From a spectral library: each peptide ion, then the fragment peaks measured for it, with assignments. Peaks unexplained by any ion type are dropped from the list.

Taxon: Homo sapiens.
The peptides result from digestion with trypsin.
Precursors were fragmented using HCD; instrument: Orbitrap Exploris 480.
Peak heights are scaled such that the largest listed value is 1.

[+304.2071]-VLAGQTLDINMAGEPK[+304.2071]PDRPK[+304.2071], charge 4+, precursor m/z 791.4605
- 186.087|0.196 = int GQ
- 187.144|0.151 = int TL-CO
- 201.123|0.128 = int LD-CO
- 215.139|0.099 = int TL
- 229.118|0.102 = int LD
- 246.091|0.070 = int NM
- 257.124|0.071 = int AGQ
- 305.214|0.231 = cleaved tag
- 330.166|0.258 = int TLD
- 343.161|0.076 = int DIN
- 352.741|0.096 = y3^2+
- 376.288|0.190 = a1
- 404.283|0.700 = b1
- 451.320|0.086 = y1
- 482.640|0.067 = y7^3+
- 517.367|0.824 = b2
- 548.374|0.159 = y2
- 588.403|1.000 = b3
- 645.425|0.508 = b4
- 704.473|0.373 = y3
- 723.457|0.426 = y7^2+
- 745.489|0.110 = a5
- 773.484|0.671 = b5
- 816.489|0.230 = y9^2+
- 852.008|0.238 = y10^2+
- 856.521|0.256 = b6-H2O
- 874.531|0.342 = b6
- 899.526|0.071 = y5-NH3
- 916.553|0.199 = y5
- 917.528|0.146 = y11^2+
- 974.550|0.187 = y12^2+
- 1031.091|0.063 = y13^2+
- 1088.604|0.075 = y14^2+
- 1102.642|0.477 = b8
- 1445.909|0.137 = y7
Reliability: 99%

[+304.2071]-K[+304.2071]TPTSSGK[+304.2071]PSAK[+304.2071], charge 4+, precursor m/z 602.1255
- 305.215|0.456 = cleaved tag
- 369.262|0.100 = b1^2+
- 419.786|0.096 = b2^2+
- 451.320|0.529 = y1
- 522.357|0.194 = y2
- 609.388|0.138 = y3
- 706.442|1.000 = y4
- 737.516|0.120 = b1
- 784.469|0.144 = y10^2+
- 838.565|0.081 = b2
- 862.496|0.118 = int PTSSGK[+304.2071]
Reliability: 99%

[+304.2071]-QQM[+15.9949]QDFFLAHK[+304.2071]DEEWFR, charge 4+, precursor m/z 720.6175
- 110.071|0.465 = immonium H
- 120.081|1.000 = immonium F
- 159.092|0.076 = immonium W
- 175.119|0.346 = y1
- 244.093|0.088 = int QD
- 305.215|0.409 = cleaved tag
- 322.188|0.057 = y2
- 391.129|0.053 = int M[+15.9949]QD
- 405.279|0.071 = a1
- 433.273|0.644 = b1
- 508.267|0.109 = y3
- 533.336|0.077 = a2
- 544.305|0.067 = b2-NH3
- 561.332|0.501 = b2
- 637.308|0.068 = y4
- 644.367|0.077 = b3-CH4SO
- 657.344|0.074 = y7^2+
- 708.368|0.101 = b3
- 725.874|0.124 = y8^2+
- 761.393|0.117 = y9^2+
- 766.352|0.181 = y5
- 809.418|0.063 = y10-NH3^2+
- 817.934|0.084 = y10^2+
- 881.379|0.117 = y6
- 887.454|0.112 = b5-CH4SO
- 891.467|0.072 = y11^2+
- 951.452|0.115 = b5
Reliability: 99%

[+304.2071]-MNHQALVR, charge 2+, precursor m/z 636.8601
- 110.071|0.374 = immonium H
- 112.087|0.223 = immonium R-NH3
- 158.092|0.150 = y1-NH3
- 175.119|1.000 = y1
- 305.215|0.191 = cleaved tag
- 408.212|0.091 = b4^2+
- 436.255|0.073 = b1
- 443.730|0.132 = b5^2+
- 550.298|0.105 = b2
- 687.358|0.061 = b3
- 723.428|0.064 = y6
Reliability: 99%

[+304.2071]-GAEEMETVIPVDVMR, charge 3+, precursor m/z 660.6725
- 158.093|0.038 = y1-NH3
- 169.134|0.133 = int PV-CO
- 173.129|0.056 = int TV-CO
- 175.119|0.236 = y1
- 197.128|0.055 = int PV
- 201.123|0.038 = int TV
- 215.103|0.028 = int VD
- 233.095|0.024 = int EM-CO
- 261.090|0.062 = int EM
- 289.133|0.084 = y2-NH3
- 305.214|0.061 = cleaved tag
- 306.159|0.037 = y2
- 312.155|0.238 = int PVD
- 358.692|0.063 = y6^2+
- 362.236|0.052 = b1
- 405.228|0.298 = y3
- 405.276|0.026 = a2
- 411.224|0.097 = int PVDV
- 433.273|0.196 = b2
- 503.228|0.028 = y4-NH3
- 520.255|0.123 = y4
- 534.321|0.039 = a3
- 562.315|0.323 = b3
- 619.323|0.087 = y5
- 663.363|0.114 = a4
- 673.348|0.037 = b4-H2O
- 691.358|1.000 = b4
- 699.348|0.058 = y6-NH3
- 716.376|0.782 = y6
- 794.403|0.052 = a5
- 804.388|0.031 = b5-H2O
- 822.398|0.303 = b5
- 829.459|0.233 = y7
- 923.446|0.026 = a6
- 928.528|0.083 = y8
- 951.440|0.152 = b6
- 1029.576|0.070 = y9
- 1034.478|0.196 = b7-H2O
- 1052.488|0.072 = b7
Reliability: 99%

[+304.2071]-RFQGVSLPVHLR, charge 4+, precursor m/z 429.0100
- 110.071|0.883 = immonium H
- 112.087|0.131 = immonium R-NH3
- 120.081|0.328 = immonium F
- 158.093|0.129 = y1-NH3
- 175.119|1.000 = y1
- 213.135|0.203 = y3^2+
- 223.155|0.132 = int HL-CO
- 237.135|0.127 = int VH
- 251.151|0.174 = int HL
- 271.176|0.105 = y2-NH3
- 288.203|0.389 = y2
- 305.215|0.326 = cleaved tag
- 311.195|0.085 = y5^2+
- 334.188|0.072 = int PVH
- 397.236|0.221 = b4^2+
- 408.235|0.167 = y3-NH3
- 425.262|0.725 = y3
- 446.770|0.229 = b5^2+
- 481.281|0.193 = b6-H2O^2+
- 490.286|0.748 = b6^2+
- 524.330|0.409 = y4
- 546.827|0.178 = b7^2+
- 621.383|0.430 = y5
- 776.437|0.088 = b4-NH3
- 979.564|0.154 = b6
Reliability: 99%